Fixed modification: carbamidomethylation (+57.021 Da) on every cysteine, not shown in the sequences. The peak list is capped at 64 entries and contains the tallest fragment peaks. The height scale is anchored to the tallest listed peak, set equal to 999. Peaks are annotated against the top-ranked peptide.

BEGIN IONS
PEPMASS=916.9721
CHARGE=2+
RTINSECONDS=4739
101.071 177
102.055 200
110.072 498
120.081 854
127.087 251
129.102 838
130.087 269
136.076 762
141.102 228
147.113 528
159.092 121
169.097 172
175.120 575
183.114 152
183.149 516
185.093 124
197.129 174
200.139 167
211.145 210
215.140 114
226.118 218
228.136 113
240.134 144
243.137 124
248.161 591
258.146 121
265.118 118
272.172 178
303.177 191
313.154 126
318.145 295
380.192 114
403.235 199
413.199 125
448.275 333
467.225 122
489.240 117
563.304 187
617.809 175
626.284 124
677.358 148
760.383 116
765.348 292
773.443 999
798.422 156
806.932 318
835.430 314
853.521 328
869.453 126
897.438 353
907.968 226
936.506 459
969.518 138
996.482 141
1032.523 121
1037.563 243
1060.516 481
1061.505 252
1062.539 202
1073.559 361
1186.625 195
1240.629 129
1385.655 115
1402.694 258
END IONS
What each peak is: y1 (147.113), y2 (248.161), y4 (448.275), y5 (563.304), y7 (773.443), y8 (936.506), y9 (1073.559), y10 (1186.625), y12 (1402.694), y14^2 (806.932), y15^2 (835.430), b3 (318.145), b7 (760.383), b8 (897.438), b9 (1060.516), b12 (1385.655), y1-H2O (129.102), y1-NH3 (130.087), y14-NH3^2 (798.422), a8 (869.453), parent-H2O^2 (907.968), internal PL-CO (183.149), internal LT-H2O (197.129), internal PL (211.145), internal LT (215.140), internal ELH (380.192), internal PIDS (413.199), internal SELH (467.225), internal PLSELH (677.358), imm E (102.055), imm H (110.072), imm Y (136.076)
Candidate peptides:
1) YGPLSELHYPIDSLTK	very high
Mods: none; Formula: C85H129N19O26; Calculated monoisotopic mass: 1831.9356 Da; Explained intensity: 61%; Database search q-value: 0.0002; Residues whose order the peaks leave open: S5-E6, P10-I11, S13-L14

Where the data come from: The study's record names Escherichia coli and Homo sapiens. The study presents Orthogonal Organic Phase Separation (OOPS), a method that enriches RNA-binding proteins from the interface of an acid guanidinium-phenol-chloroform extraction, for proteomics. It is applied to human cell lines and E. coli, including UV-crosslinked versus non-crosslinked samples and a cell-cycle arrest model. The sample: strain: HEK-293; material: cells; method: Q Exactive, data-dependent HCD, unlabeled. Protease used: trypsin. The fragments were produced by HCD.